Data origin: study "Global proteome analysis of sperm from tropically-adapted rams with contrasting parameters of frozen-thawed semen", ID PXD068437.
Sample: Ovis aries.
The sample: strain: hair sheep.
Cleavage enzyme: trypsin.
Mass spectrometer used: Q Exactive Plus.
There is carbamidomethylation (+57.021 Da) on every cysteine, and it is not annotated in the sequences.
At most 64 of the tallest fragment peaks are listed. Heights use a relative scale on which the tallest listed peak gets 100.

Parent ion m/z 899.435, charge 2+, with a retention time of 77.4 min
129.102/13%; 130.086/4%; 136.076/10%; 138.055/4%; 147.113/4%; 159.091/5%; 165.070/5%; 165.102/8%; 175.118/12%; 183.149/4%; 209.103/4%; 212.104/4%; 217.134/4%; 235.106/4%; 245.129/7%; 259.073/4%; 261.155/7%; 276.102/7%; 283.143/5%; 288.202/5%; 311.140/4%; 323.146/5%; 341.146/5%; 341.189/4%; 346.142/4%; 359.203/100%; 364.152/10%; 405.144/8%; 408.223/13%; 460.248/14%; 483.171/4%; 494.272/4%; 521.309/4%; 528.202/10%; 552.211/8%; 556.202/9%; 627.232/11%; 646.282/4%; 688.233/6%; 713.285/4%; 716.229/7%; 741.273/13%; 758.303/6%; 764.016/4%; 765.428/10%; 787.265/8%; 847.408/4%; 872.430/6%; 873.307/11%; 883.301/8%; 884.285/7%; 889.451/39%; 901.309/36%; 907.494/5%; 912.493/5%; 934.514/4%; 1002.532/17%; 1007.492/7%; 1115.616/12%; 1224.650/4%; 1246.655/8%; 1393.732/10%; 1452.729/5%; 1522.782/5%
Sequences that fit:
1. M(ox)QEFMILPVGAENFR, secure
Elemental formula: C80H124N20O23S2 | Cleavages seen: 7 of 14 | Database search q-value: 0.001 | Precursor neutral mass: 1796.855 Da | Termini: one end was not made by the enzyme | Stretches of unproven order: M1-Q2, P8-F14
Fragment annotation: y1 = 175.118, y8 = 889.451, y9 = 1002.532, y10 = 1115.616, y11 = 1246.655, y12 = 1393.732, y13 = 1522.782, b2 = 276.102, b3 = 405.144, b4 = 552.211, y8-NH3 = 872.430, b2-CH4SO = 212.104, b2-NH3 = 259.073, b3-CH4SO = 341.146